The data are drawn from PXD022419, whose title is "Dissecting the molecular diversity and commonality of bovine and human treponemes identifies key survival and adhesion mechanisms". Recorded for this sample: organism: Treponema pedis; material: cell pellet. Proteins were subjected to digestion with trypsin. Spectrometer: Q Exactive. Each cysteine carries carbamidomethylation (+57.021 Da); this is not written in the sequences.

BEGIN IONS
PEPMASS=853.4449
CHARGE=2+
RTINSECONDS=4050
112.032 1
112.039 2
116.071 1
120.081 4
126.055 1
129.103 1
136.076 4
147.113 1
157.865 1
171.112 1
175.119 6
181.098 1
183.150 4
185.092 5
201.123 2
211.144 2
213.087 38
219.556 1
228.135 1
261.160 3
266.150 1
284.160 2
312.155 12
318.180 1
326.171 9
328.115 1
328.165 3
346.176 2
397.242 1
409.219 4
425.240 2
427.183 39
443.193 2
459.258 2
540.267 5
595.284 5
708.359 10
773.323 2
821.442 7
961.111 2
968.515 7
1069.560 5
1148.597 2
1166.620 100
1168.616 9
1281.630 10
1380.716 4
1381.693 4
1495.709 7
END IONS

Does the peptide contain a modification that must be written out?
Nope.

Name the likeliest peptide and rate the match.
IPDVDPTFILGEAYR, 99%

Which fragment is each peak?
y10 = 1166.620 | int. PDVD = 427.183 | int. PD = 213.087 | int. PDV = 312.155 | y6 = 708.359 | b11 = 1168.616 | b3 = 326.171 | y8 = 968.515 | y7 = 821.442 | y1 = 175.119 | y5 = 595.284 | b5 = 540.267 | y9 = 1069.560 | int. PD-28 = 185.092 | imm(F) = 120.081 | a2 = 183.150 | y12 = 1380.716 | imm(Y) = 136.076 | y3 = 409.219 | int. PTF-18 = 328.165 | int. FI = 261.160 | int. PTFI = 459.258 | b2 = 211.144 | int. PTF = 346.176 | y10-18 = 1148.597 | b4 = 425.240 | a4 = 397.242 | int. LG = 171.112

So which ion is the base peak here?
It is y10 at m/z 1166.620: the last 10 residues (PTFILGEAYR), charge 1+.

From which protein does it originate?
Metallo-beta-lactamase (TPE_1223, S5ZZK3, Treponema pedis), residues 297 to 311.